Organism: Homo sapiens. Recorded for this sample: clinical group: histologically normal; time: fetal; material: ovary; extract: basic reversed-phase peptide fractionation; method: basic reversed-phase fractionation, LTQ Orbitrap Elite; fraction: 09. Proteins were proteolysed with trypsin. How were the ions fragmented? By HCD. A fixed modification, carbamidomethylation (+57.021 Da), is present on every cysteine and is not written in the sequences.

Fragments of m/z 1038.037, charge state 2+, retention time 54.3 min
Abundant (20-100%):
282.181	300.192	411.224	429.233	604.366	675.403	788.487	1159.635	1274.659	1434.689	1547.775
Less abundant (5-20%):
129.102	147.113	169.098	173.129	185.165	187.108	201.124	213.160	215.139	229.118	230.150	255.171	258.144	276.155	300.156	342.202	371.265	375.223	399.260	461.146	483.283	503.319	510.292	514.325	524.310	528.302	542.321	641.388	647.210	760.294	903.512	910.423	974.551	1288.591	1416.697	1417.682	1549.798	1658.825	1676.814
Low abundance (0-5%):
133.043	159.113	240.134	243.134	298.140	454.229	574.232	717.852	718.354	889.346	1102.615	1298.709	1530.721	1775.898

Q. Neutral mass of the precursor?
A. Take the m/z, subtract 1.00728, multiply what remains by 2, and you get 2074.059 Da.

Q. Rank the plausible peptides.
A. VSLVELCDGQADLATKVEK - high

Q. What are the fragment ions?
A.
| m/z | ion |
|---|---|
| 282.181 | b3-H2O |
| 300.192 | b3 |
| 1434.689 | y13 |
| 429.233 | internal SLVE |
| 1159.635 | y11 |
| 604.366 | y5 |
| 1547.775 | y14 |
| 675.403 | y6 |
| 1274.659 | y12 |
| 788.487 | y7 |
| 503.319 | y4 |
| 1676.814 | y15 |
| 528.302 | b5 |
| 375.223 | y3 |
| 371.265 | a4 |
| 399.260 | b4 |
| 974.551 | y9 |
| 201.124 | internal SL |
| 229.118 | internal VE |
| 342.202 | internal LVE |
| 129.102 | y1-H2O |
| 258.144 | y2-H2O |
| 903.512 | y8 |
| 185.165 | internal LV-CO |
| 187.108 | b2 |
| 276.155 | y2 |
| 510.292 | b5-H2O |
| 230.150 | internal TK |
| 147.113 | y1 |
| 213.160 | internal LV |
| 461.146 | internal CDGQ |
| 641.388 | b6 |
| 173.129 | internal SL-CO |
| 169.098 | b2-H2O |
| 215.139 | internal EL-CO |
| 300.156 | internal ADL |
| 718.354 | y13++ M+1 |
| 133.043 | imm. C(cam) |
| 717.852 | y13++ |
| 1775.898 | y16 |
| 1102.615 | y10 |
| 159.113 | a2 |
| 243.134 | internal EL |

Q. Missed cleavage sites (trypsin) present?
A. After K16; 1 in total.

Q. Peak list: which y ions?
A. y1, y2, y3, y4, y5, y6, y7, y8, y9, y10, y11, y12, y13, y14, y15 and y16.

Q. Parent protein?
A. Constitutive coactivator of PPAR-gamma-like protein 2 (FAM120C, Q9NX05), residues 870 to 888.

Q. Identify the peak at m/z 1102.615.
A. m/z 1102.615 is due to y10, that is, the last 10 residues (QADLATKVEK), charge 1+.